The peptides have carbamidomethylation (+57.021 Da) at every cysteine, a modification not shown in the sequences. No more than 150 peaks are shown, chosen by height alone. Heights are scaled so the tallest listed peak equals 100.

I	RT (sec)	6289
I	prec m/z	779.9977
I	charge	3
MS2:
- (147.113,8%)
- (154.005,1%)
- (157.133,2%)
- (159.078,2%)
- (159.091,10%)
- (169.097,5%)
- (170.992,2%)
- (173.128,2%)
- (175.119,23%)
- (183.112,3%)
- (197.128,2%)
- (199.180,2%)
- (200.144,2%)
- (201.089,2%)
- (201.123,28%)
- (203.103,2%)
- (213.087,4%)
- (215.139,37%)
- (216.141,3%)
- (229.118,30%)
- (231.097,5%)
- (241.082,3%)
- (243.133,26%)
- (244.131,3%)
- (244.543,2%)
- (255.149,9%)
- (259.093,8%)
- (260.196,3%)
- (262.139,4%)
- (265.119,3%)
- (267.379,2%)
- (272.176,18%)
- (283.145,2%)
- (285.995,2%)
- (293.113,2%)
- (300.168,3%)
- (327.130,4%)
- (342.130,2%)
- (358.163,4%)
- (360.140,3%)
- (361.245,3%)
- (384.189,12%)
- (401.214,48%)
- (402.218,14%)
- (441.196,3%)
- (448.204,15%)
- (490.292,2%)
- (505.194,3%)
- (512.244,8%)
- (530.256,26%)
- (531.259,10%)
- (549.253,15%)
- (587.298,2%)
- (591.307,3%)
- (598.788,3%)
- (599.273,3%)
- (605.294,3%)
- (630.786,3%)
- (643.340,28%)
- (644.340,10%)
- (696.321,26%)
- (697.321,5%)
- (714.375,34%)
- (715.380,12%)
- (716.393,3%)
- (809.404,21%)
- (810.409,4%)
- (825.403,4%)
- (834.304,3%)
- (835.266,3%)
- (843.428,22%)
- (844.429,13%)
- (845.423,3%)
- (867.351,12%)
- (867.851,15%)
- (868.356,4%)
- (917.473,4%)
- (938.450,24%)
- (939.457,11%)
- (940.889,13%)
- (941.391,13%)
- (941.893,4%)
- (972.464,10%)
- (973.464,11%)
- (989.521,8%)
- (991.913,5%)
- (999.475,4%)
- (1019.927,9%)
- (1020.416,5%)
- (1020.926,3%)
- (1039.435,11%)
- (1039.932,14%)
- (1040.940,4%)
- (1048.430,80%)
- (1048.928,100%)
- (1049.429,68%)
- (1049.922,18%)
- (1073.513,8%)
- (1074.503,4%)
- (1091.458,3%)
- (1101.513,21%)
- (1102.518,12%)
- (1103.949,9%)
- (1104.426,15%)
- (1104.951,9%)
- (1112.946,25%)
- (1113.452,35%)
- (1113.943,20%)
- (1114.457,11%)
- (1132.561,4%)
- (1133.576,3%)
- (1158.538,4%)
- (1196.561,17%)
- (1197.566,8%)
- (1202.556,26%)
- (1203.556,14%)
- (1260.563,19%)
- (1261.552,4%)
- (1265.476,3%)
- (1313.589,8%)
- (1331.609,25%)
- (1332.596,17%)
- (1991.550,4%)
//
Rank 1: IEGGTFGYCEETEEAIEPER with a sodium ion in place of a proton (+21.982 Da) (unlocalised) [highly likely, 90%]
From protein: Molecular chaperone DnaK (B9G79_01900, A0A1Z3N4K2); Residues: 77-96; Observed mass: 2336.971 Da
Matched peaks:
175.119 y(1)
401.214 y(3)
530.256 y(4)
643.340 y(5)
714.375 y(6)
843.428 y(7)
972.464 y(8)
1073.513 y(9)
1202.556 y(10)
867.351 y(14)++
940.889 y(15)++
1019.927 y(17)++
1048.430 y(18)++
1112.946 y(19)++
243.133 b(2)
605.294 b(6)
1265.476 b(11)
384.189 y(3)-NH3
512.244 y(4)-H2O
825.403 y(7)-H2O
1039.435 y(18)-H2O++
1103.949 y(19)-H2O++
1104.426 y(19)-NH3++
215.139 a(2)
159.078 internal GT
201.089 internal EA
203.103 internal ET-CO
213.087 internal ET-H2O
231.097 internal ET
241.082 internal EE-H2O
259.093 internal EE
342.130 internal ETE-H2O
360.140 internal ETE
216.141 a(2) iso1
402.218 y(3) iso1
531.259 y(4) iso1
644.340 y(5) iso1
715.380 y(6) iso1
844.429 y(7) iso1
867.851 y(14)++ iso1
868.356 y(14)++ iso2
941.391 y(15)++ iso1
941.893 y(15)++ iso2
973.464 y(8) iso1
1039.932 y(18)-H2O++ iso1
1048.928 y(18)++ iso1
1049.429 y(18)++ iso2
1049.922 y(18)++ iso3
1113.452 y(19)++ iso1
1203.556 y(10) iso1

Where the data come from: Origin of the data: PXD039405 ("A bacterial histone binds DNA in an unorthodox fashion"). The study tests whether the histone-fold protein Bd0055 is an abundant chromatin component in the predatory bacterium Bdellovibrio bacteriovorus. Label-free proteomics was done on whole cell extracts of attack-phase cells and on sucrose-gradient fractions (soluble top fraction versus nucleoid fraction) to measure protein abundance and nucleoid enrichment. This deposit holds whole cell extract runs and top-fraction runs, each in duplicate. Sample details: organism: Bdellovibrio bacteriovorus; material: cells; extract: whole cell extract; method: Q Exactive, HCD, 120 min gradient. The digesting enzyme was trypsin. Dissociation method: HCD.